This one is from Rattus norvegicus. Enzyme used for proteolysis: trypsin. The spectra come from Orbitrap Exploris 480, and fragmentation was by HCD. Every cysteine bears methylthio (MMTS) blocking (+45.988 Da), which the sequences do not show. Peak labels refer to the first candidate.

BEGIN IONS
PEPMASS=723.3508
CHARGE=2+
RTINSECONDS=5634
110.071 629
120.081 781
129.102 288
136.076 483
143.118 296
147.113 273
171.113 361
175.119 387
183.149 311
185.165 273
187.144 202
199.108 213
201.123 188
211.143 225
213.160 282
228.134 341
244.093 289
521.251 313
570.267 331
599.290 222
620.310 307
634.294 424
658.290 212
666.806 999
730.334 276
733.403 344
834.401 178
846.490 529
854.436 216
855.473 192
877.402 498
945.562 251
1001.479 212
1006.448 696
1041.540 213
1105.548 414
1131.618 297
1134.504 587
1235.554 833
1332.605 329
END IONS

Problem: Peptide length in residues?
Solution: A total of 11 residues.

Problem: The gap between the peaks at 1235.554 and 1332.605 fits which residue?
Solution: The spacing of 97.051 matches proline (P), whose residue mass is 97.053.

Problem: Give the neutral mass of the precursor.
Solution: 1444.687 Da. Working: subtract the proton mass 1.00728 from the m/z, then multiply by 2.

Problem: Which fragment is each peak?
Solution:
ion	m/z
F immonium	120.081
Y immonium	136.076
internal PT-CO	171.113
y1	175.119
a2	183.149
internal PT	199.108
b2	211.143
y4	599.290
y10-NH3^2	658.290
y10^2	666.806
y5	730.334
y6	877.402
y7	1006.448
y8	1134.504
y9	1235.554
y10	1332.605

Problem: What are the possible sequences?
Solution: IPTQEFMNYFR
Assignment confidence: very high, 99%

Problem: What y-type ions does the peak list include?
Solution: y1, y4, y5, y6, y7, y8, y9 and y10.

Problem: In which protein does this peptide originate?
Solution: cGMP-inhibited 3',5'-cyclic phosphodiesterase 3B (Pde3b, Q63085), residues 697 to 707.